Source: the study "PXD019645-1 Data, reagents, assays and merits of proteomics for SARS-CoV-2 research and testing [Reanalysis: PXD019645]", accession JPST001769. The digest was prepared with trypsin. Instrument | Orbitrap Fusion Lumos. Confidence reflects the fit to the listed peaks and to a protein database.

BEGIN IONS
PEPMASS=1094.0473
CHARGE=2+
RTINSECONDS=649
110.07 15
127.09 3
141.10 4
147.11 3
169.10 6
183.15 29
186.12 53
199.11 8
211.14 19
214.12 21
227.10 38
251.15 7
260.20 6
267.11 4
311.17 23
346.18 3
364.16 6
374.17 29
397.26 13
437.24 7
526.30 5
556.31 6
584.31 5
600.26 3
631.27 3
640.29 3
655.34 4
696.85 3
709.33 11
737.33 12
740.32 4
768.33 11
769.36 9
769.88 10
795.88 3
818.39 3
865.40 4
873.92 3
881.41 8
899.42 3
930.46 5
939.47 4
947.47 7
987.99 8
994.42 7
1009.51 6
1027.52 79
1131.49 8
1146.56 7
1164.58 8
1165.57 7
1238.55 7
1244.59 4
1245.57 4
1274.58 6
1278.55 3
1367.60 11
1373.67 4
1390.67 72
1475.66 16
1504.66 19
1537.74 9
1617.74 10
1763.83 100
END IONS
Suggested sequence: NVPLPEFPEHPFQEEHLK
Conf.: secure, 99%
Modifications: none; Chemical formula: C102H147N25O29; Calculated mass: 2186.0797 Da; Precursor error: +0.2 ppm; Explained intensity: 74%; Bond coverage: 13 of 17
Annotation:
ion	m/z
y1 +K	147.11
y2 +L	260.20
y3 +H	397.26
y4 +E	526.30
y5 +E	655.34
y7 +FQ	930.46
y8 +P	1027.52
y9 +H	1164.58
y11 +PE	1390.67
y12 +F	1537.74
y14 +PE	1763.83
b2 +NV	214.12
b3 +P	311.17
y8-H2O	1009.51
y9-H2O	1146.56
y14-NH3++	873.92
a2	186.12
internal PL-CO	183.15
internal PE-CO	199.11
internal PL	211.14
internal PE	227.10
internal HL	251.15
internal EH	267.11
internal PEH	364.16
internal PEF	374.17
internal PLPE	437.24
internal PLPEF	584.31
internal PFQEE	631.27
internal PEFPEH	737.33
internal PFQEEH	768.33
H immonium	110.07